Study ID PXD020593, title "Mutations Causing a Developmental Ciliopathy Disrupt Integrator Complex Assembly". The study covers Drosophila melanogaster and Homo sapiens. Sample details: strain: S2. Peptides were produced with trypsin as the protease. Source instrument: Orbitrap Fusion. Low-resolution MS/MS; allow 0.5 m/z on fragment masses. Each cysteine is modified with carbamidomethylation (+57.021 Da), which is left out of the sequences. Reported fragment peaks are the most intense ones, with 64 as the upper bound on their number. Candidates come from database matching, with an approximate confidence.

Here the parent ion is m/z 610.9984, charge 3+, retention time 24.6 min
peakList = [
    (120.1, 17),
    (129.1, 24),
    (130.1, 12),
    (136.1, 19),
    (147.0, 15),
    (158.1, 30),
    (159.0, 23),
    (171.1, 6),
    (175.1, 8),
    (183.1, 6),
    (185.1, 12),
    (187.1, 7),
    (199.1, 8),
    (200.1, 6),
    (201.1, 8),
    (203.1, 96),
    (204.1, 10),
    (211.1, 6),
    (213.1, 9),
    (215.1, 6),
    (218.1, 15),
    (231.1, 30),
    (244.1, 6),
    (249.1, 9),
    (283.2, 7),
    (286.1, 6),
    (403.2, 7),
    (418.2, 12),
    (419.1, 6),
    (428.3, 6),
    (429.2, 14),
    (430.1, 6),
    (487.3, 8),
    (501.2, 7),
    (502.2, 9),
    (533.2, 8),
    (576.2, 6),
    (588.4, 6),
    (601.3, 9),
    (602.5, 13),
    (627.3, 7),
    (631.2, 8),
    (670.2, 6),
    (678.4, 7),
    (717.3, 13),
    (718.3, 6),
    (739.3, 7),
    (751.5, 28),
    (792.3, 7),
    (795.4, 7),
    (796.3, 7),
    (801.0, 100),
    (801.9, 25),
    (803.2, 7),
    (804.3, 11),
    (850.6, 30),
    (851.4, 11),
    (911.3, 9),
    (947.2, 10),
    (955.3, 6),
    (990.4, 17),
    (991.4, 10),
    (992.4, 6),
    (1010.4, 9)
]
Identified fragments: y1 at 147.0 | y2 at 218.1 | y4 at 418.2 | y5 at 533.2 | y7 at 717.3 | y13^2+ at 678.4 | y14^2+ at 751.5 | y15^2+ at 801.0 | y16^2+ at 850.6 | b2 at 231.1 | y1-H2O at 129.1 | y2-NH3 at 201.1 | b2-H2O at 213.1 | a2 at 203.1 | imm F at 120.1 | y7 isotope at 718.3
First choice: MVVFRPTPGEALDSLAK
Assignment confidence: near certain
Modifications: none
Precursor error: +1.3 ppm
Explained intensity: 48%
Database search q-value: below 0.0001
From protein: Mediator of RNA polymerase II transcription subunit 25 (MED25, Q9VDR1)
Protein positions: 594-610
Neutral mass: 1829.973 Da